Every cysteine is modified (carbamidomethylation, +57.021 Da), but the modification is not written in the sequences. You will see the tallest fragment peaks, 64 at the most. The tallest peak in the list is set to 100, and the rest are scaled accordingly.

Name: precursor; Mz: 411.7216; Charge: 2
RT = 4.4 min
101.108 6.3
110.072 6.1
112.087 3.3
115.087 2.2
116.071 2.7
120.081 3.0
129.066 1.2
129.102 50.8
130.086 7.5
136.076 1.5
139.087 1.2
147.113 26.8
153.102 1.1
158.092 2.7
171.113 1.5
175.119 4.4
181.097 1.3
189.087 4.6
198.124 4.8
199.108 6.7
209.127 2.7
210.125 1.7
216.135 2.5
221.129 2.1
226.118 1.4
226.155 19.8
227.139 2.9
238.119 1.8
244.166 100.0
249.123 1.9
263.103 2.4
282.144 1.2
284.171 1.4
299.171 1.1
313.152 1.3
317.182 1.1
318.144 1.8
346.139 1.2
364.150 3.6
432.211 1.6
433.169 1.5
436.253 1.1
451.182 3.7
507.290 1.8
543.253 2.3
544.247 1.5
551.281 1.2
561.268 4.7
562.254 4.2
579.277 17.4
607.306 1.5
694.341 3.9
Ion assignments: 147.11 (y1 +K), 244.17 (y2 +P), 607.31 (y5 +TFD), 694.34 (y6 +S), 216.14 (b2 +KS), 317.18 (b3 +T), 579.28 (b5 +FD), 129.10 (y1-H2O), 130.09 (y1-NH3), 226.16 (y2-H2O), 227.14 (y2-NH3), 198.12 (b2-H2O), 199.11 (b2-NH3), 299.17 (b3-H2O), 561.27 (b5-H2O), 562.25 (b5-NH3), 101.11 (a1), 551.28 (a5), 189.09 (int(ST)), 221.13 (int(TF-CO)), 249.12 (int(TF)), 263.10 (int(FD)), 346.14 (int(TFD-H2O)), 364.15 (int(TFD)), 451.18 (int(STFD)), 120.08 (Imm-F)
Peptide call: KSTFDPK
Conf.: 0.99
Explained intensity: 85%
Bond coverage: 5 of 6
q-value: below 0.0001
Source protein: Flagellar radial spoke protein 4 (RSP4, Q01656)
Position in protein: 56-62
Observed mass: 821.429 Da
Residues whose order the peaks leave open: F4-D5

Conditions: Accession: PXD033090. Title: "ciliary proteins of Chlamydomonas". In terms of species, the sample is from Chlamydomonas reinhardtii. Conditions of this sample: strain: 21gr (CC-1690, mt+); genotype: wild type; material: cilia. Enzyme used for proteolysis: trypsin. Spectra were acquired by HCD fragmentation; the instrument was Q Exactive HF.